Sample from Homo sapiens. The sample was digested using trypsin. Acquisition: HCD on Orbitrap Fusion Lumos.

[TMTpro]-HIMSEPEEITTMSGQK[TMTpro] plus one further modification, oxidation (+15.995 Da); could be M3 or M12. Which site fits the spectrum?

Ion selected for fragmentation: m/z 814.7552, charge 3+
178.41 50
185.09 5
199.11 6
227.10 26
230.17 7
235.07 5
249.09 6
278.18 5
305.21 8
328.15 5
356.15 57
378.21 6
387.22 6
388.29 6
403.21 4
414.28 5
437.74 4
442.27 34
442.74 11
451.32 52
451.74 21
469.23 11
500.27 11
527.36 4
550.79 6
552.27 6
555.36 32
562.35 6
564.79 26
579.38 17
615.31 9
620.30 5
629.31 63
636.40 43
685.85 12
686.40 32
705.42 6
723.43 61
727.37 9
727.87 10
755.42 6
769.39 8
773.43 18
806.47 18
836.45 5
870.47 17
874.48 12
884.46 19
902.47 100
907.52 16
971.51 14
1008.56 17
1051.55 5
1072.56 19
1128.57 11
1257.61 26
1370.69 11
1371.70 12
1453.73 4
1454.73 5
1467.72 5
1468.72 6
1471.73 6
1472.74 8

site: M12 | peptide: [TMTpro]-HIMSEPEEITTM[Oxidation]SGQK[TMTpro]. Agreement with b8 2+ at 629.31, b3 at 686.40 and b5 at 902.47 is found for M12 but not for M3.

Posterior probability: 99%
Peak labels: 199.11 (EP-CO internal), 227.10 (EP internal), 235.07 (M[Oxidation]S internal), 249.09 (TM[Oxidation] internal), 278.18 (b2 2+), 305.21 (intact tag), 356.15 (EPE internal), 378.21 (b4-H2O 2+), 387.22 (b4 2+), 414.28 (a1), 442.27 (b1), 442.74 (b5-H2O 2+), 451.32 (y1), 451.74 (b5 2+), 469.23 (PEEI internal), 500.27 (b6 2+), 527.36 (a2), 555.36 (b2), 562.35 (y2-NH3), 564.79 (b7 2+), 579.38 (y2), 620.30 (b8-H2O 2+), 629.31 (b8 2+), 636.40 (y3), 685.85 (b9 2+), 686.40 (b3), 705.42 (y4-H2O), 723.43 (y4), 727.37 (b10-H2O 2+), 727.87 (b10-H2O 2+ M+1), 755.42 (b4-H2O), 773.43 (b4), 806.47 (y5-CH4SO), 870.47 (y5), 874.48 (a5), 884.46 (b5-H2O), 902.47 (b5), 907.52 (y6-CH4SO), 971.51 (y6), 1008.56 (y7-CH4SO), 1072.56 (y7), 1128.57 (b7), 1257.61 (b8), 1370.69 (b9), 1371.70 (b9 M+1), 1453.73 (b10-H2O), 1454.73 (b10-H2O M+1), 1471.73 (b10), 1472.74 (b10 M+1)